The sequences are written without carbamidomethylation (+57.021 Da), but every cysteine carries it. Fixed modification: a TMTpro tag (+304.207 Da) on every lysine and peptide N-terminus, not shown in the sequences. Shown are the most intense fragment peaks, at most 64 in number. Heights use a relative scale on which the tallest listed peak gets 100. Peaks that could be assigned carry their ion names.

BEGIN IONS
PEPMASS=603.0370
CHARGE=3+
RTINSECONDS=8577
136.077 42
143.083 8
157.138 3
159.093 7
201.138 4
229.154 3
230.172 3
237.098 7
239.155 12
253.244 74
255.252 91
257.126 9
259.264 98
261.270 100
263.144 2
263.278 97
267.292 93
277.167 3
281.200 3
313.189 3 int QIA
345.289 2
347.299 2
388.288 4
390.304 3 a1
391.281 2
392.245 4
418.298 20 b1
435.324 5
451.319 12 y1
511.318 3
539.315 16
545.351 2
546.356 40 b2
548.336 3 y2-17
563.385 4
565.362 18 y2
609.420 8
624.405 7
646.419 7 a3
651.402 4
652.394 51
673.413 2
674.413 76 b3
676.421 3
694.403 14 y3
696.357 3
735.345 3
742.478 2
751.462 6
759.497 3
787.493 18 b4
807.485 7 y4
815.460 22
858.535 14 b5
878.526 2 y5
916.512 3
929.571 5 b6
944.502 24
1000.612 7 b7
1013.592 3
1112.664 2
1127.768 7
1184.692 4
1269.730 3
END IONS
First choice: LQQIAAALENK
Confidence in the match: very high, 99%
Modified residues: only the fixed ones
Matched intensity: 22%
Cleavages seen: 10 of 10
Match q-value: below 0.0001
Order not shown by the fragments: none
Probable second peptide in the scan: SFLYEIVSNK/3 at m/z 603.35, with b2 539.315, b3 652.394, y4 751.462, b4 815.460, b5 944.502, y8 1269.730

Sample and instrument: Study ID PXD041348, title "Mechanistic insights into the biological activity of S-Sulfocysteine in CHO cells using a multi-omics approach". The sample comes from Cricetulus griseus. Sample conditions: run type: fraction series; strain: CHO-K1 GS; material: cells; extract: tryptic peptides, high pH reversed-phase fraction; fraction: fraction 4. Protease for the digest: trypsin. The mass spectrometer used for acquisition was timsTOF Pro.